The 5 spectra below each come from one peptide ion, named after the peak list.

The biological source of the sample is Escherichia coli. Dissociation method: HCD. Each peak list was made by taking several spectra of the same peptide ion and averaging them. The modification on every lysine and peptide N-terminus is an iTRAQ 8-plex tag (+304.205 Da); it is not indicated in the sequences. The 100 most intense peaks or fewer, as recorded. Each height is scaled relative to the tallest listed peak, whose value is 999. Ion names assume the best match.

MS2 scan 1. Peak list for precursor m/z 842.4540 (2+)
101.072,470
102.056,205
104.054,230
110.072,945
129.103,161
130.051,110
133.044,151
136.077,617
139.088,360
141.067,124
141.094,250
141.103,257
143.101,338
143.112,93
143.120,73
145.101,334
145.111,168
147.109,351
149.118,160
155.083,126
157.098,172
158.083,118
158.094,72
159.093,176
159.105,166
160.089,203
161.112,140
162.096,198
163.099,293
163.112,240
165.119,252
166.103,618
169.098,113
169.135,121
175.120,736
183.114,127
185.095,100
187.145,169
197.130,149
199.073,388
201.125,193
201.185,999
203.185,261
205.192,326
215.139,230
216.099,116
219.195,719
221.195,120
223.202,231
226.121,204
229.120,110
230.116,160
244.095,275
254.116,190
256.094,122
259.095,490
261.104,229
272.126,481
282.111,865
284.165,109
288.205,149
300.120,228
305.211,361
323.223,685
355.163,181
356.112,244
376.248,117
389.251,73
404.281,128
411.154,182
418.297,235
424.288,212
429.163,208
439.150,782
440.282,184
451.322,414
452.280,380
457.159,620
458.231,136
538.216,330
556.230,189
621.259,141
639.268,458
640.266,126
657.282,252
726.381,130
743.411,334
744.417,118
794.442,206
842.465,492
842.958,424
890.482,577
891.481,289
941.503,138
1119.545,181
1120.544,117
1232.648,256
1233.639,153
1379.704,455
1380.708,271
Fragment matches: 175.12 (y1 +R); 288.21 (y2 +I); 389.25 (y3 +T); 743.41 (y7); 890.48 (y8 +F); 1119.55 (y10 +ND); 1232.65 (y11 +L); 452.28 (b1 +F); 794.44 (b4 +LND); 941.50 (b5 +F); 158.09 (y1-NH3); 726.38 (y7-NH3); 1379.70 (b10-NH3); 424.29 (a1); 842.47 (precursor(2+)); 102.06 (imm E); 305.21 (whole tag); 744.42 (y7 13C); 842.96 (precursor(2+) 13C); 891.48 (y8 13C); 1120.54 (y10 13C); 1233.64 (y11 13C); 1380.71 (b10-NH3 13C)
Best match: FLNDFPGAETIR
Conf.: fairly confident

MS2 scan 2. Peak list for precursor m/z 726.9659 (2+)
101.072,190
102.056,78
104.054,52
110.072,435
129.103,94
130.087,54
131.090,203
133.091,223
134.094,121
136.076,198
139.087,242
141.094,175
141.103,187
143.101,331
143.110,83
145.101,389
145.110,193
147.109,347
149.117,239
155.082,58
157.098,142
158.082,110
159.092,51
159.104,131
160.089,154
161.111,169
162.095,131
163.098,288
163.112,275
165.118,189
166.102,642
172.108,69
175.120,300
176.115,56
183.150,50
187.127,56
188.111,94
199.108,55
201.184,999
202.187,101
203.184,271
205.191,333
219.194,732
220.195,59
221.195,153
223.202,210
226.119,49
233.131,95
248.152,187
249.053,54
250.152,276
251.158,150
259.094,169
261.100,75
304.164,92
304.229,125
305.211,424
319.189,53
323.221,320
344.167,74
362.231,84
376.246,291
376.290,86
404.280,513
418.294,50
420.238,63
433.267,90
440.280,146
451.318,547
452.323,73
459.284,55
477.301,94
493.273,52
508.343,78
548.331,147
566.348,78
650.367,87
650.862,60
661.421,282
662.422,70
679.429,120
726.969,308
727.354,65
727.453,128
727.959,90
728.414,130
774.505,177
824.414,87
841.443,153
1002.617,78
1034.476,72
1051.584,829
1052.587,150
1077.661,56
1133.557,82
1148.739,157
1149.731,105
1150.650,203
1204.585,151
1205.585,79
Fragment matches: 451.32 (y1 +K); 566.35 (y2 +D); 679.43 (y3 +L); 1077.66 (y7); 376.25 (b1 +A); 477.30 (b2 +T); 548.33 (b3 +A); 661.42 (b4 +L); 774.51 (b5 +I); 1002.62 (b7 +LD); 459.28 (b2-H2O); 726.97 (precursor(2+)); 305.21 (whole tag); 452.32 (y1 13C); 662.42 (b4 13C)
Best match: ATALILDK
Conf.: fairly confident

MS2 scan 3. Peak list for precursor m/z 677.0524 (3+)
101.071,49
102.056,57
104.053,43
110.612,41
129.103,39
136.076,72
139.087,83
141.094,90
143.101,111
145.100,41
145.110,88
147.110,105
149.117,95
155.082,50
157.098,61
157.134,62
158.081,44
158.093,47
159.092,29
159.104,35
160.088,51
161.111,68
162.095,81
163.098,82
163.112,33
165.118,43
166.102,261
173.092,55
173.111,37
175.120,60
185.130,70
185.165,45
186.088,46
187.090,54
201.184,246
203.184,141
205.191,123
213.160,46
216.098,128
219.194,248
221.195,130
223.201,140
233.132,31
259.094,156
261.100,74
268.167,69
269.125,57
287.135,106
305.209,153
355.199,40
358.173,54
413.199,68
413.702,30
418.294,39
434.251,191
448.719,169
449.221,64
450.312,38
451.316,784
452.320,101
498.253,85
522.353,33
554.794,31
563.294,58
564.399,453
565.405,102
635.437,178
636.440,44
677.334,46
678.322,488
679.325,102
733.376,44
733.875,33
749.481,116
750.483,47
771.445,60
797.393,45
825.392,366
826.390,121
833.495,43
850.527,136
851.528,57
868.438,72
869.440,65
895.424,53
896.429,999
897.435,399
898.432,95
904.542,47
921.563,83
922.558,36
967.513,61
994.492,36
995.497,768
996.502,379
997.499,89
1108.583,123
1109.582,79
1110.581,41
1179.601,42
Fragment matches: 451.32 (y1 +K); 564.40 (y2 +L); 635.44 (y3 +A); 749.48 (y4 +N); 850.53 (y5 +T); 921.56 (y6 +A); 434.25 (b1 +E); 563.29 (b2 +E); 825.39 (b4 +DF); 896.43 (b5 +A); 995.50 (b6 +V); 1108.58 (b7 +L); 1179.60 (b8 +A); 833.50 (y5-NH3); 904.54 (y6-NH3); 797.39 (a4); 868.44 (a5); 967.51 (a6); 145.10 (internal AT-CO); 155.08 (internal AT-H2O); 157.13 (internal LA-CO); 158.09 (internal NA-CO); 173.09 (internal AT); 185.13 (internal LA); 185.17 (internal VL-CO); 186.09 (internal NA); 213.16 (internal VL); 216.10 (internal TN); 269.13 (internal ATN-H2O); 287.14 (internal ATN); 358.17 (internal ATNA); 102.06 (imm E); 305.21 (whole tag); 452.32 (y1 13C); 565.41 (y2 13C); 636.44 (y3 13C); 750.48 (y4 13C); 826.39 (b4 13C); 851.53 (y5 13C); 869.44 (a5 13C); 897.44 (b5 13C); 898.43 (b5 13C2); 922.56 (y6 13C); 996.50 (b6 13C); 997.50 (b6 13C2); 1109.58 (b7 13C); 1110.58 (b7 13C2)
Best match: EEDFAVLATNALK
Conf.: confident

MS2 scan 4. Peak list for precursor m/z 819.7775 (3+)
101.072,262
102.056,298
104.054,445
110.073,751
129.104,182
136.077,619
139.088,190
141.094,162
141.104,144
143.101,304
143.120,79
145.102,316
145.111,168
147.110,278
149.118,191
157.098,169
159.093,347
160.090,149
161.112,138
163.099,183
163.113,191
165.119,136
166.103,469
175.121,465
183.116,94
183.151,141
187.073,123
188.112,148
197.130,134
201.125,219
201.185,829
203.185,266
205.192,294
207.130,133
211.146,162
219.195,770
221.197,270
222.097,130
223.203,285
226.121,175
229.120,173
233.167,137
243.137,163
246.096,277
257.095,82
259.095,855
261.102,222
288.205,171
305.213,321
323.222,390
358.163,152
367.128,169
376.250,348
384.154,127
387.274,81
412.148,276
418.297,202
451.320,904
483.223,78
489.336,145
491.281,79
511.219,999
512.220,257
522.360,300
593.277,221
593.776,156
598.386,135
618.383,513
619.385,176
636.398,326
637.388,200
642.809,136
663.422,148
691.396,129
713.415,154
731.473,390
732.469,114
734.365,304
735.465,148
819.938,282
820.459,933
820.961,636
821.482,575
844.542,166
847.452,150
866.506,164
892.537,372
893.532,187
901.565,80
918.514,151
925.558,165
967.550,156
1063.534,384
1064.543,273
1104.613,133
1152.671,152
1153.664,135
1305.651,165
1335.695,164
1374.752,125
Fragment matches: 175.12 (y1 +R); 288.21 (y2 +L); 387.27 (y3 +V); 663.42 (y5 +YL); 892.54 (y7 +TQ); 1152.67 (y9 +FI); 376.25 (b1 +A); 491.28 (b2 +D); 734.37 (b5 +EGG); 847.45 (b6 +I); 1063.53 (b8 +TD); 1305.65 (b10 +IE); 101.07 (imm Q); 102.06 (imm E); 136.08 (imm Y); 305.21 (whole tag); 893.53 (y7 13C); 1064.54 (b8 13C); 1153.66 (y9 13C)
Best match: ADEGGITDIEFITQYLVLR
Conf.: fairly confident

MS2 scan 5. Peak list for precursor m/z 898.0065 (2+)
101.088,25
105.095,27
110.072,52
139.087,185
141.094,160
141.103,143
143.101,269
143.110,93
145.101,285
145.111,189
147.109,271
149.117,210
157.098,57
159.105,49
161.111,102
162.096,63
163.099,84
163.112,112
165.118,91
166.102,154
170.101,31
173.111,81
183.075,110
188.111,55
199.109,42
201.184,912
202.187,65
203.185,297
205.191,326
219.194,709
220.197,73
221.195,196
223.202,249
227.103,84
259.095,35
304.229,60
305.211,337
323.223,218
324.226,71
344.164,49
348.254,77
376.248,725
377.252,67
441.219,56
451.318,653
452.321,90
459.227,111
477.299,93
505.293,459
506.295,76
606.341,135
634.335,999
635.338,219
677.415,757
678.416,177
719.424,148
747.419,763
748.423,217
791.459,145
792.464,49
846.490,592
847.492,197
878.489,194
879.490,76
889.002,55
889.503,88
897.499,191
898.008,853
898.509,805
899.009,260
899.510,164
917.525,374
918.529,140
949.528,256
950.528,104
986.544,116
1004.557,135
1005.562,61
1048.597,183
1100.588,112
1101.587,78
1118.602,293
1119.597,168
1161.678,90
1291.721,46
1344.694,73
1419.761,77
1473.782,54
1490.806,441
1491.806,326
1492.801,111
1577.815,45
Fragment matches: 451.32 (y1 +K); 677.42 (y3 +PE); 791.46 (y4 +N); 878.49 (y5 +S); 949.53 (y6 +A); 1048.60 (y7 +V); 1161.68 (y8 +I); 1419.76 (y10 +EE); 376.25 (b1 +A); 505.29 (b2 +E); 634.34 (b3 +E); 747.42 (b4 +I); 846.49 (b5 +V); 917.53 (b6 +A); 1004.56 (b7 +S); 1118.60 (b8 +N); 1344.69 (b10 +PE); 986.54 (b7-H2O); 1100.59 (b8-H2O); 348.25 (a1); 477.30 (a2); 606.34 (a3); 719.42 (a4); 889.00 (precursor-H2O(2+)); 898.01 (precursor(2+)); 199.11 (internal PE-CO); 227.10 (internal PE); 259.10 (internal EE); 305.21 (whole tag); 377.25 (b1 13C); 452.32 (y1 13C); 506.30 (b2 13C); 635.34 (b3 13C); 678.42 (y3 13C); 748.42 (b4 13C); 792.46 (y4 13C); 847.49 (b5 13C); 879.49 (y5 13C); 889.50 (precursor-H2O(2+) 13C); 898.51 (precursor(2+) 13C); 899.01 (precursor(2+) 13C2); 899.51 (precursor(2+) 13C3); 918.53 (b6 13C); 950.53 (y6 13C); 1005.56 (b7 13C); 1101.59 (b8-H2O 13C); 1119.60 (b8 13C)
Best match: AEEIVASNPEK
Conf.: confident